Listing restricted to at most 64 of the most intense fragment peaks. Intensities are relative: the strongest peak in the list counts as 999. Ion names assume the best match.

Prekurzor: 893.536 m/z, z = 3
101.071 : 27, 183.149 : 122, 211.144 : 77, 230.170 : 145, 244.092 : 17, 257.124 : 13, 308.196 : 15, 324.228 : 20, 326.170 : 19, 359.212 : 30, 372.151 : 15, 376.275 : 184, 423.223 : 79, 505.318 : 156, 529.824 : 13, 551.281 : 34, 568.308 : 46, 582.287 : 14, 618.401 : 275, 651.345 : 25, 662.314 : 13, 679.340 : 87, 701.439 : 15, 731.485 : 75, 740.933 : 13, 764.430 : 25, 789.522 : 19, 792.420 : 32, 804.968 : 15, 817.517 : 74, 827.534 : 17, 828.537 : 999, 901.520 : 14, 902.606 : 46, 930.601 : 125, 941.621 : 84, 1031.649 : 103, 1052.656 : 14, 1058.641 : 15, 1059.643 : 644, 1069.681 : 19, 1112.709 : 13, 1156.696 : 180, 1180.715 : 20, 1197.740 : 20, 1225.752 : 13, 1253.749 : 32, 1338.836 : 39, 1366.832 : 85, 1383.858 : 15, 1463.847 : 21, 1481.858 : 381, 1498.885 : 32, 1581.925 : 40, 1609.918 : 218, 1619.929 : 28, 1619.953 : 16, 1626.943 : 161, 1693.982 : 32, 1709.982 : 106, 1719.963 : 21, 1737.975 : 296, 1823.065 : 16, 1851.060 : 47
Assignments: 376.275 [y_1 +K[+229.1629]] | 505.318 [y_2 +E] | 618.401 [y_3 +L] | 731.485 [y_4 +I] | 828.537 [y_5 +P] | 941.621 [y_6 +I] | 1069.681 [y_7 +Q] | 1197.740 [y_8 +Q] | 1619.953 [y_12] | 359.212 [b_1 +[+229.1629]-E] | 817.517 [b_3 +TK[+229.1629]] | 930.601 [b_4 +L] | 1059.643 [b_5 +E] | 1156.696 [b_6 +P] | 1253.749 [b_7 +P] | 1366.832 [b_8 +L] | 1481.858 [b_9 +D] | 1609.918 [b_10 +Q] | 1737.975 [b_11 +Q] | 1851.060 [b_12 +I] | 1052.656 [y_7-NH3] | 1180.715 [y_8-NH3] | 1463.847 [b_9-H2O] | 1719.963 [b_11-H2O] | 789.522 [a_3] | 902.606 [a_4] | 1031.649 [a_5] | 1225.752 [a_7] | 1338.836 [a_8] | 1581.925 [a_10] | 1709.982 [a_11] | 1823.065 [a_12] | 183.149 [internal-PL-CO] | 211.144 [internal-PL] | 244.092 [internal-DQ] | 257.124 [internal-QQ] | 308.196 [internal-PPL] | 324.228 [internal-IPI] | 326.170 [internal-PLD] | 372.151 [internal-DQQ] | 423.223 [internal-PPLD] | 551.281 [internal-PPLDQ] | 582.287 [internal-PLDQQ] | 679.340 [internal-PPLDQQ] | 701.439 [internal-TK[+229.1629]LE] | 101.071 [immonium Q] | 230.170 [whole tag]
Ranking: {"[+229.1629]-ETK[+229.1629]LEPPLDQQIPILEK[+229.1629]": 0.99}
Monoisotopic mass: 2677.5875 Da; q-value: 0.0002; Protein: Sensor protein VraS (vraS, Q7A2Q0); Position in protein: 175-191; Species: Staphylococcus aureus; Measured neutral mass: 2677.586 Da; Stretches of unproven order: T2-K3

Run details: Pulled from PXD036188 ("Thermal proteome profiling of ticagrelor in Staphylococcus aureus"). The sample was taken from Staphylococcus aureus. Conditions of this sample: tmt mix: ticagrelor doses and temperatures (2D thermal proteome profiling). The peptides result from digestion with trypsin. The instrument was Q Exactive.